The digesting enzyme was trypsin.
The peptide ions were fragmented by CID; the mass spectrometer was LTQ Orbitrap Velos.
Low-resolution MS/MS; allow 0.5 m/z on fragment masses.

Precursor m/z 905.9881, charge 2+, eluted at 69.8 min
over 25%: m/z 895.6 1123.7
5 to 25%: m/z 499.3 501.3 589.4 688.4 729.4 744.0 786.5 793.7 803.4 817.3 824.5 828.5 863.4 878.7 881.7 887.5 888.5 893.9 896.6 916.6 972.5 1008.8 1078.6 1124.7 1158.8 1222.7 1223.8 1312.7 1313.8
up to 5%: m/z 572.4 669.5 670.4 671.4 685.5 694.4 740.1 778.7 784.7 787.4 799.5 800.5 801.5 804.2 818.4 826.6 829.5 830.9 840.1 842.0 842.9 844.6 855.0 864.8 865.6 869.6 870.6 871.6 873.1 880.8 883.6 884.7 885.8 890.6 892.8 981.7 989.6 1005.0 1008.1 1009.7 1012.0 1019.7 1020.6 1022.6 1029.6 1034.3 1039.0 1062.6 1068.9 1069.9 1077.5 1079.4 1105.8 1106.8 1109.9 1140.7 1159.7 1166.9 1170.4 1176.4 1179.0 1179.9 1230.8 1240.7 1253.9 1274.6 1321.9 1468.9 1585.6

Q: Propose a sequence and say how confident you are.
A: NVEFVVDIPEGLPQVR - 99%

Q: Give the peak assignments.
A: {"y4": 499.3, "y6": 669.5, "y8": 895.6, "y9": 1008.8, "y10": 1123.7, "y11": 1222.7, "y12": 1321.9, "y13": 1468.9, "b5": 589.4, "b6": 688.4, "b7": 803.4, "b8": 916.6, "b12": 1312.7, "b5-NH3": 572.4, "b6-NH3": 671.4, "b7-NH3": 786.5, "a8": 888.5, "b7-NH3 isotope": 787.4, "b7 isotope": 804.2, "y8 isotope": 896.6, "y9 isotope": 1009.7, "y11 isotope": 1223.8, "b12 isotope": 1313.8}